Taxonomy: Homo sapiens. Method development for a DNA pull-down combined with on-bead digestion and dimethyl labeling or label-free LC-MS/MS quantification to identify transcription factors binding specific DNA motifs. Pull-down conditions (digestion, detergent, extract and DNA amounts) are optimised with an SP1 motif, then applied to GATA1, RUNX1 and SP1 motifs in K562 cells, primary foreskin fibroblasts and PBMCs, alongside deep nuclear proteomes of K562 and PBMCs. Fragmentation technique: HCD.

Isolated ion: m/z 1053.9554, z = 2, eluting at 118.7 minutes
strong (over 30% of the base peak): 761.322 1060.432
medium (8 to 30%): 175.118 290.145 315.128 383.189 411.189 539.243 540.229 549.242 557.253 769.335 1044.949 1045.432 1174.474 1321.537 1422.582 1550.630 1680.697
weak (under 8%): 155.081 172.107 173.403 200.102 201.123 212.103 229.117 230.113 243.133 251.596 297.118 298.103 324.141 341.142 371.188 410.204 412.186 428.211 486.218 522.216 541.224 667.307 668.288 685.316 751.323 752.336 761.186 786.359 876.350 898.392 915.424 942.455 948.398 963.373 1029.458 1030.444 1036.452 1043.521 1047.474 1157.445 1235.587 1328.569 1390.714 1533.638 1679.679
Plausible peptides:
1. QADLEQTFNPSDPDC(cam)VDR (99%)
Formula: C86H131N25O35S
Theoretical neutral mass: 2105.8960 Da
Precursor error: +0.1 ppm
Cleavages seen: 14 of 17
Assignments:
- y6, 761.322
- y9, 1060.432
- y10, 1174.474
- y12, 1422.582
- y11, 1321.537
- y4, 549.242
- b3, 315.128
- parent-NH3^2, 1045.432
- parent-H2O^2, 1044.949
- b5-NH3, 540.229
- y1, 175.118
- b7-NH3, 769.335
- b5, 557.253
- y13, 1550.630
- b4-NH3, 411.189
- b5-H2O, 539.243
- y2, 290.145
- y13-NH3, 1533.638
- b3-H2O, 297.118
- b9-NH3, 1030.444
- b9, 1047.474
- a2, 172.107
- y7, 876.350
- b9-H2O, 1029.458
- b12-H2O, 1328.569
- y14, 1679.679
- y8, 963.373
- b6-H2O, 667.307
- b4-H2O, 410.204
- b4, 428.211
- y10-NH3, 1157.445
- b6, 685.316
- int. DLEQ, 486.218
- b2, 200.102
- b7, 786.359
- b8-H2O, 915.424
- int. DL, 229.117
- int. LE, 243.133
- int. LEQ, 371.188
- b6-NH3, 668.288
- int. NP, 212.103
- int. DL-CO, 201.123
- b3-NH3, 298.103
- int. QT, 230.113